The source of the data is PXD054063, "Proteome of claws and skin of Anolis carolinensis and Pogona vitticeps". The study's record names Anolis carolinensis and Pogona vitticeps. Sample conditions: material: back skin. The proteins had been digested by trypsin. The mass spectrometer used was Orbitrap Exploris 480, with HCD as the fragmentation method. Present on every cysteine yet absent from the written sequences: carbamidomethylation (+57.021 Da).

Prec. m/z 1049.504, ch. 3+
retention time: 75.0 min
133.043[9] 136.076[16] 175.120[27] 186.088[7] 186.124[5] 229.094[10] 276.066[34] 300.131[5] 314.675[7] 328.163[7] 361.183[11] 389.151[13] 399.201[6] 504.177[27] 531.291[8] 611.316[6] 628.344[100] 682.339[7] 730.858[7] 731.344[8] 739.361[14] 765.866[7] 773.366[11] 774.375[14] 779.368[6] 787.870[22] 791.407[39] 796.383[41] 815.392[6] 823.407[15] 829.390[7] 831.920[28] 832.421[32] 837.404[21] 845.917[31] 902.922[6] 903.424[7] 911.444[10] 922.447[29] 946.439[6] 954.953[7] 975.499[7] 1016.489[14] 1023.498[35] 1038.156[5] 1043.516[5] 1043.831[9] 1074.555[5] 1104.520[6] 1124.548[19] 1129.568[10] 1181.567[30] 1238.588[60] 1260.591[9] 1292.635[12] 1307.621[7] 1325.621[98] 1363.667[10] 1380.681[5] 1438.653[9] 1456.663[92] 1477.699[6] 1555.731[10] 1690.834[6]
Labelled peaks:
175.120 → y1
361.183 → y3
531.291 → y5
628.344 → y6
314.675 → y6 2+
791.407 → y7
922.447 → y8
1023.498 → y9
1124.548 → y10
1181.567 → y11
1238.588 → y12
1325.621 → y13
1456.663 → y14
1555.731 → y15
276.066 → b2
389.151 → b3
504.177 → b4
773.366 → b6
1016.489 → b8
1129.568 → b9
1292.635 → b10
1363.667 → b11
682.339 → b11 2+
739.361 → b12 2+
796.383 → b13 2+
1690.834 → b14
845.917 → b14 2+
911.444 → b15 2+
954.953 → b16 2+
611.316 → y6-NH3
774.375 → y7-NH3
1307.621 → y13-H2O
1438.653 → y14-H2O
787.870 → b13-NH3 2+
837.404 → b14-NH3 2+
902.922 → b15-NH3 2+
946.439 → b16-NH3 2+
1104.520 → b20-NH3 2+
133.043 → a1
1043.831 → prec-NH3 3+
186.088 → internal AN
229.094 → internal NN
300.131 → internal ANN
328.163 → internal NNV
399.201 → internal ANNV
136.076 → Y immonium
903.424 → b15-NH3 2+ M+1
Call: CDIDIRKDLYANNVMSGGTTMYPGIADR (confidence 99%)
Modified residues: only the fixed ones; Elemental formula: C132H212N38O45S3; Theoretical neutral mass: 3145.4631 Da; From protein: Actin alpha 1, skeletal muscle (ACTA1, G1K932); Taxon: Anolis carolinensis; Precursor neutral mass: 3145.490 Da; Residues whose order the peaks leave open: C1-D2, I5-R6, K7-D8, G24-I25, A26-D27